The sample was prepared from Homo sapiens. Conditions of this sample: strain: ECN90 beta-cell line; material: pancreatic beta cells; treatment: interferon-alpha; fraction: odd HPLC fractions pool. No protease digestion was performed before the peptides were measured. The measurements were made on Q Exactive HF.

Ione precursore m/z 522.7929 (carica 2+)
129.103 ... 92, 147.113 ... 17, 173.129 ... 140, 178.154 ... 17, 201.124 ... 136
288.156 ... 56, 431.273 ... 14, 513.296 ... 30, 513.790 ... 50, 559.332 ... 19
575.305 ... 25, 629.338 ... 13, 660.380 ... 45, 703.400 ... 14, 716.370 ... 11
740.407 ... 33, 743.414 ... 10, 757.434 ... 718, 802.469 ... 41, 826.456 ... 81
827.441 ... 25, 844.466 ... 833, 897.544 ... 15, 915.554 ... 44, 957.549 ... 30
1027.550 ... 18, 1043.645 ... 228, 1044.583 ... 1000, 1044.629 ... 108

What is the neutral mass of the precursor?
(m/z − 1.00728) × 2 = 1043.571 Da.

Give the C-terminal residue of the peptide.
The residue is lysine (K).

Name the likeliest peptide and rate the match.
#1 SLSPTQRQK | firm, 99%

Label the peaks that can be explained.
129.103 is y1-H2O, 147.113 is y1, 173.129 is a2, 201.124 is b2, 288.156 is b3, 431.273 is y3, 513.790 is p-H2O++, 559.332 is y4, 660.380 is y5, 740.407 is y6-NH3, 757.434 is y6, 826.456 is y7-H2O, 827.441 is y7-NH3, 844.466 is y7, 957.549 is y8, 1044.583 is p
Apparently also in the isolation window: KLVKPTTEK/2 at m/z 522.33, with 575.305 is y5, 703.400 is y6, 802.469 is y7, 897.544 is b8, 915.554 is y8